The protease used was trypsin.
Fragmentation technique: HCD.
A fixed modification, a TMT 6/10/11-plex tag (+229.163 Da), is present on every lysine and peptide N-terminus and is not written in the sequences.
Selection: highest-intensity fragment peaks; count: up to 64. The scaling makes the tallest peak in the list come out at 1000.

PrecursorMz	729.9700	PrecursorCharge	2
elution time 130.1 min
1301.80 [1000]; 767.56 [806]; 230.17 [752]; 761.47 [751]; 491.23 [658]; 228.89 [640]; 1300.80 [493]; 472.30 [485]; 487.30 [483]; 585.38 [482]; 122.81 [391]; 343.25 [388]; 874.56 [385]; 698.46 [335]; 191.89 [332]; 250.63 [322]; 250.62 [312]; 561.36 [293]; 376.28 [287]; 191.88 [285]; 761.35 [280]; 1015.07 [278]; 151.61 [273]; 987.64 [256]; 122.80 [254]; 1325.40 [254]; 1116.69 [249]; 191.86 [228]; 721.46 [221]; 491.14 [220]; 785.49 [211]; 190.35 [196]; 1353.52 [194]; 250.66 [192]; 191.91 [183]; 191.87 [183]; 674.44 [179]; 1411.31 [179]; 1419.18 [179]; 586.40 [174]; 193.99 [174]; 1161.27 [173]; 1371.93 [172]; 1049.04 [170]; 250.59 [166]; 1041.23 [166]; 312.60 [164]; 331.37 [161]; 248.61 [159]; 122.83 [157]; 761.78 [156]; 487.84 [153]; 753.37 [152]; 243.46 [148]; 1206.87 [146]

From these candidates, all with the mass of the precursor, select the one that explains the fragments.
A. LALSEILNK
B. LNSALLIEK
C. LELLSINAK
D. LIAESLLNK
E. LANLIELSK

Option C, LELLSINAK. The counts of b and y ions that match are 3 for A, 3 for B, 12 for C, 3 for D and 3 for E.

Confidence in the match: 99%
Interpreted peaks:
  230.17 tag ion
  343.25 b1
  376.28 y1
  472.30 b2
  561.36 y3
  585.38 b3
  674.44 y4
  698.46 b4
  721.46 precursor-NH3^2
  761.47 y5
  785.49 b5
  874.56 y6
  987.64 y7
  1116.69 y8